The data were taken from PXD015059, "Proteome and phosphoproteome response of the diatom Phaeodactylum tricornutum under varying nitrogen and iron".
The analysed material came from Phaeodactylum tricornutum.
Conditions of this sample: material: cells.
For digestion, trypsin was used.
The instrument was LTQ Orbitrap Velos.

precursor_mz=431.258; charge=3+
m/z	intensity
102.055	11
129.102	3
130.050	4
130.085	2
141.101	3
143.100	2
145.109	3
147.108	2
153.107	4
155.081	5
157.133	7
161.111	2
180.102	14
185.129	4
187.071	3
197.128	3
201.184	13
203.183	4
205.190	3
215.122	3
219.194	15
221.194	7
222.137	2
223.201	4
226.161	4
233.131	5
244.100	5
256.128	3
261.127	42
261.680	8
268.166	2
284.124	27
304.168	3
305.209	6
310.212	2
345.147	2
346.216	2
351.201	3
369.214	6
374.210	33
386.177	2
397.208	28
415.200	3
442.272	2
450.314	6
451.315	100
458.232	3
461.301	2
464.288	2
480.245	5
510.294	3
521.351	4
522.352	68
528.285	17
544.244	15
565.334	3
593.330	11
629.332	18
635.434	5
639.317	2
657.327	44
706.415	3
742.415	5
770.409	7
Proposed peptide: LM[Oxidation]LPGELAK[iTRAQ8plex]
Probability correct: 98%
Modifications: oxidation on M2 and an iTRAQ 8-plex tag on K9
Theoretical neutral mass: 1290.7524 Da
Intensity explained: 75%
Source protein: Histone H2B (PTTT1_LOCUS53514, A0A8J9X8R4)
Protein positions: 92-100
Species: Phaeodactylum tricornutum
Residues whose order the peaks leave open: L1-M2, P4-G5
Explained peaks:
451.315,y(1)
226.161,y(1)^2+
522.352,y(2)
261.680,y(2)^2+
635.434,y(3)
261.127,b(2)
374.210,b(3)
528.285,b(5)
657.327,b(6)
770.409,b(7)
197.128,b(2)-CH4SO
310.212,b(3)-CH4SO
464.288,b(5)-CH4SO
593.330,b(6)-CH4SO
639.317,b(6)-H2O
706.415,b(7)-CH4SO
233.131,a(2)
346.216,a(3)
629.332,a(6)
742.415,a(7)
155.081,int PG
157.133,int LA-CO
185.129,int LA
187.071,int GE
268.166,int LPG
284.124,int PGE
397.208,int LPGE
415.200,int M[Oxidation]LPG
102.055,E immonium
305.209,tag ion